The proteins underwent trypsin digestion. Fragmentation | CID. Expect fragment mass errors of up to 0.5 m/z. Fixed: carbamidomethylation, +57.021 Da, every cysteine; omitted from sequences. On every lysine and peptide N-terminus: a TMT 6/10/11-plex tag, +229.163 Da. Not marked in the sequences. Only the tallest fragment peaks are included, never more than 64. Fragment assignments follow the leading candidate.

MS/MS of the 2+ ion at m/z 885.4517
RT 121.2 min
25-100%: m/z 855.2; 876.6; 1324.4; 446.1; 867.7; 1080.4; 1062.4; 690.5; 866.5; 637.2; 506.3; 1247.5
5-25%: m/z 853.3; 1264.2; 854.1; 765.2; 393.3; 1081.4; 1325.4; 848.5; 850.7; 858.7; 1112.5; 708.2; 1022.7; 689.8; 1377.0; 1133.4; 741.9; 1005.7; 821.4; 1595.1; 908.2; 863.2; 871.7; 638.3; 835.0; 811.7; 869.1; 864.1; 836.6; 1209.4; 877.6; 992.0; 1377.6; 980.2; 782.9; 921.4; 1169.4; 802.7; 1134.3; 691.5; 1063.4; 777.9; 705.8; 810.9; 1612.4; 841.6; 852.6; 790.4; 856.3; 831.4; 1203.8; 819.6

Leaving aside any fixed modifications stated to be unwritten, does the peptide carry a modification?
None to report.

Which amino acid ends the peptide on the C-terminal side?
Arginine (R)

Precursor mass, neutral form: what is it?
Subtract 1.00728 from the m/z and multiply the result by 2: 1768.889 Da.

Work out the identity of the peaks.
mz,ion
446.1,y4
1062.4,y10
1133.4,y11
1377.6,y13
393.3,b1
506.3,b2
637.2,b3
708.2,b4
765.2,b5
1080.4,b8
1209.4,b9
1324.4,b10
1247.5,y12-NH3
690.5,y6 or b4-H2O
876.6,prec-H2O^2
638.3,b3 M+1
1063.4,y10 M+1
1081.4,b8 M+1
1134.3,y11 M+1
1325.4,b10 M+1

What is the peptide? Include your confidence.
YLMAGISDEDSLAR
Confidence: 0.99

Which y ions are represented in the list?
y4, y10, y11 and y13.

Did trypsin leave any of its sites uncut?
None were missed.